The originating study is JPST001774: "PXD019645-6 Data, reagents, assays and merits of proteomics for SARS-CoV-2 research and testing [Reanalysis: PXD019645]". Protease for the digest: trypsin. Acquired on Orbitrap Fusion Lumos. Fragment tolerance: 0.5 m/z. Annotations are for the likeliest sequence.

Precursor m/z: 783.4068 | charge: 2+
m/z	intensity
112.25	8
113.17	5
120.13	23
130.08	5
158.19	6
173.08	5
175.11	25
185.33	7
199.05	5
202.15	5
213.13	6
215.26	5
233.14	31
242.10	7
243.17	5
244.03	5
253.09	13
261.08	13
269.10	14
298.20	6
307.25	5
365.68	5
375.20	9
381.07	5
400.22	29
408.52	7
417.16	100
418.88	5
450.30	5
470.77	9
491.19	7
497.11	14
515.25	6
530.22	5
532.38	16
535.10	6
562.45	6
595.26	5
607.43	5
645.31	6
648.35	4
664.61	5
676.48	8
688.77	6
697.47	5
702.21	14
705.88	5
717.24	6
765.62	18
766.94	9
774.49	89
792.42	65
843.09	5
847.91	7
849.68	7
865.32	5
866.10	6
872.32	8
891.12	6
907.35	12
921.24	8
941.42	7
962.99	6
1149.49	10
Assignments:
* 175.11 = y1
* 532.38 = y4
* 645.31 = y5
* 792.42 = y6
* 907.35 = y7
* 261.08 = b2
* 530.22 = b4
* 515.25 = y4-NH3
* 400.22 = b3-NH3
* 233.14 = a2
* 417.16 = y3 or b3
* 1149.49 = y9 or b9
* 774.49 = parent-H2O^2
Rank 1: FLRLEDFLDNQR [99%]
Elemental formula: C70H108N20O21 | Theoretical neutral mass: 1564.7998 Da | Intensity explained: 53% | Bonds covered: 7 of 11 | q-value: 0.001 | Precursor neutral mass: 1564.799 Da | Residues whose order the peaks leave open: F1-L2, R3-L4, D9-Q11